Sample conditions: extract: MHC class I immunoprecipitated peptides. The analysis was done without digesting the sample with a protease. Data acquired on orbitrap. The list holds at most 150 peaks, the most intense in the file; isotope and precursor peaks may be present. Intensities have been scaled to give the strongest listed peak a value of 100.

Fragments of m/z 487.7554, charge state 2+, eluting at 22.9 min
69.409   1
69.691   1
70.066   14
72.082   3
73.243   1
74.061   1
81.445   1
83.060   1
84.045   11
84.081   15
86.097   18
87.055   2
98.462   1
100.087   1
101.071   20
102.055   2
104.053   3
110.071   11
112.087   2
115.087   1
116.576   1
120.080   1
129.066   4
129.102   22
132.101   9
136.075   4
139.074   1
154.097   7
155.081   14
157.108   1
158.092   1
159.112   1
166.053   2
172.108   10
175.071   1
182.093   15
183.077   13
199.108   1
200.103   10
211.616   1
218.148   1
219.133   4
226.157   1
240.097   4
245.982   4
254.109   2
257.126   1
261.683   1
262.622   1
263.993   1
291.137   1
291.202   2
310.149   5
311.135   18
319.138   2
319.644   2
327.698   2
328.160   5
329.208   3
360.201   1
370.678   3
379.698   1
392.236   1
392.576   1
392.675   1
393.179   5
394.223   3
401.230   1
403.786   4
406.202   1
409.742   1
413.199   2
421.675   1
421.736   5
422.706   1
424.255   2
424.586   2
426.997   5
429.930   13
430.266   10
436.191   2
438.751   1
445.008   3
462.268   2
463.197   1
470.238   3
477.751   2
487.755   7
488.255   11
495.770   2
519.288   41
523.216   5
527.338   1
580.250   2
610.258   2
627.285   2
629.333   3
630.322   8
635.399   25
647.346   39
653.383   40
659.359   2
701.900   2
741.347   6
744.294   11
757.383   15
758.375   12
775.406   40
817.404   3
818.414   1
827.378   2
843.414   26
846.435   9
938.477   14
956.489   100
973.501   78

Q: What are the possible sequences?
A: QAQQGRSSL (prob. 99%)

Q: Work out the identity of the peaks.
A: y1 132.101, y2 219.133, y4 462.268, y5 519.288, y6 647.346, y7 775.406, y8 846.435, b2 200.103, b3 328.160, b8 843.414, y6-H2O 629.333, y6-NH3 630.322, y7-H2O 757.383, y7-NH3 758.375, y7-NH3 2+ 379.698, b2-H2O 182.093, b2-NH3 183.077, b3-H2O 310.149, b3-NH3 311.135, b8-H2O 2+ 413.199, a1 101.071, a2 172.108, prec 2+ 487.755, immonium Q-NH3 84.045, immonium L/I 86.097, immonium R-NH3 112.087

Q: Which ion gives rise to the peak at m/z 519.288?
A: The peak at m/z 519.288 comes from y5, that is, the last 5 residues (GRSSL), charge 1+.